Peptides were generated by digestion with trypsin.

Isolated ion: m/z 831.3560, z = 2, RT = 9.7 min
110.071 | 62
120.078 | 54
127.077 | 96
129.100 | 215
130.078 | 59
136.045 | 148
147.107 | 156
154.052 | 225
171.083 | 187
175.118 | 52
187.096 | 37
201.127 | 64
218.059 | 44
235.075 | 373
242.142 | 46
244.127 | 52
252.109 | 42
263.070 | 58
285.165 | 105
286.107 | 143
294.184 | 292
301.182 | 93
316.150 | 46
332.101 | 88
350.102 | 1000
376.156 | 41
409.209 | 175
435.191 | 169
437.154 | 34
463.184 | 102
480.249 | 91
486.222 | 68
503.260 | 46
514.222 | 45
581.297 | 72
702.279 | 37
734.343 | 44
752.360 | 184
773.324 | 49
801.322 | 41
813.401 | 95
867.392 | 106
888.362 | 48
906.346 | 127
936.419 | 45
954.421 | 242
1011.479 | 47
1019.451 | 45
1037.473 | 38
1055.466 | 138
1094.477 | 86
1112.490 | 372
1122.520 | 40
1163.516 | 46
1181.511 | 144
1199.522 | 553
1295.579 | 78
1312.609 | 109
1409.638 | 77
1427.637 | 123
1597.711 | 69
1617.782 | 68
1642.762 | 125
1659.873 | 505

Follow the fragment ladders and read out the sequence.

A precursor at m/z 831.3560 with charge 2+ means a neutral mass of 1660.697 Da.

Reading from the C-terminal end, the y series starts at water plus a proton (19.018):
y2 294.184: +275.166 = possibly F + K
y3 409.209: +115.025 = possibly D
y4 480.249: +71.040 = A
y5 581.297: +101.048 = T
y7 752.360: +171.063 = possibly G + N
y8 867.392: +115.032 = D
y9 954.421: +87.029 = S
y10 1055.466: +101.045 = T
y11 1112.490: +57.024 = G
y12 1199.522: +87.032 = S
y13 1312.609: +113.087 = L/I
y14 1427.637: +115.028 = D
Last y ion to MH+: 234.07 = possibly C + M, or M(+15.99) + S

b ladder as read from the N-terminus, with a proton (1.007) as the base:
b2 235.075: +234.068 = possibly C + M, or M(+15.99) + S
b3 350.102: +115.027 = D
b4 463.184: +113.082 = L/I

That gives {234.068}DLSGTSD{171.063}TA{115.025}{275.166}; these steps do not settle the rest. Leu and Ile weigh the same, so both are written L.

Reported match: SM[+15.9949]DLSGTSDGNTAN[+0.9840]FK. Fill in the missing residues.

234.068: SM[+15.9949], 234.067 by calculation
171.063: GN, 171.064 by calculation
115.025: N[+0.9840], 115.027 by calculation
275.166: FK, 275.163 by calculation
The peptide's calculated mass is 1660.689 Da.

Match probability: 0.99
Interpreted peaks:
| m/z | ion |
|---|---|
| 235.075 | b2 |
| 263.070 | internal M[+15.9949]D |
| 286.107 | b3-CH4SO |
| 294.184 | y2 |
| 316.150 | internal DLS |
| 350.102 | b3 |
| 376.156 | internal M[+15.9949]DL |
| 409.209 | y3 |
| 435.191 | a4 |
| 463.184 | b4 |
| 480.249 | y4 |
| 486.222 | b5-CH4SO |
| 581.297 | y5 |
| 734.343 | y7-H2O |
| 752.360 | y7 |
| 867.392 | y8 |
| 936.419 | y9-H2O |
| 954.421 | y9 |
| 1055.466 | y10 |
| 1094.477 | y11-H2O |
| 1112.490 | y11 |
| 1181.511 | y12-H2O |
| 1199.522 | y12 |
| 1295.579 | y13-NH3 |
| 1312.609 | y13 |
| 1409.638 | y14-H2O |
| 1427.637 | y14 |